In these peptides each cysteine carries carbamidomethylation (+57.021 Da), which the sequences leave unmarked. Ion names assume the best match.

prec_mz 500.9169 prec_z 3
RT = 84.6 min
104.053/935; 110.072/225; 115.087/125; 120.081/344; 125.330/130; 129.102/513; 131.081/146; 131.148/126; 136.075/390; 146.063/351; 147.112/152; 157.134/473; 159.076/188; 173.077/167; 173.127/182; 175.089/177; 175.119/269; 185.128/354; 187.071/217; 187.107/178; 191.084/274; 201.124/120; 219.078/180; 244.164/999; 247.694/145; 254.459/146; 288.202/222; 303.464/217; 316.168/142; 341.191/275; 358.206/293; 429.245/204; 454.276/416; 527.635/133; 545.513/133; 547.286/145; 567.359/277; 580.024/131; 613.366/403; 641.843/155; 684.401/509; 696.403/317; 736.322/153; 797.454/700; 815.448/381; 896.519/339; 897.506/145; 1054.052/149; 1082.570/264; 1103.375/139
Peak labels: [(147.112, "y1 +K"), (341.191, "y3 +GH"), (454.276, "y4 +L"), (567.359, "y5 +I"), (696.403, "y6 +E"), (797.454, "y7 +T"), (896.519, "y8 +V"), (1082.570, "y10 +GE"), (641.843, "y12++ +AE"), (219.078, "b2 +MS"), (129.102, "y1-H2O"), (191.084, "a2"), (104.053, "immonium M"), (110.072, "immonium H")]
Hits:
1) MSAEGEVTEILGHK [0.99]
Chemical formula: C63H105N17O23S; Monoisotopic mass: 1499.7290 Da; Cleavages seen: 9 of 13; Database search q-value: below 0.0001; Protein match: Ribonuclease R (rnr, A0ABM5M0Y5); Position in protein: 192-205; Taxon: Bacillus atrophaeus; Observed mass: 1499.729 Da; Order taken from the database: M1-S2, A3-E4, G5-E6, G12-H13

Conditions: The sample is from Bacillus atrophaeus ATCC 9372. Recorded for this sample: strain: ATCC 9372; material: spores; extract: SDS-PAGE single band, trypsin digest. The protein sample was treated with trypsin for digestion. Instrument for these spectra: Q Exactive HF.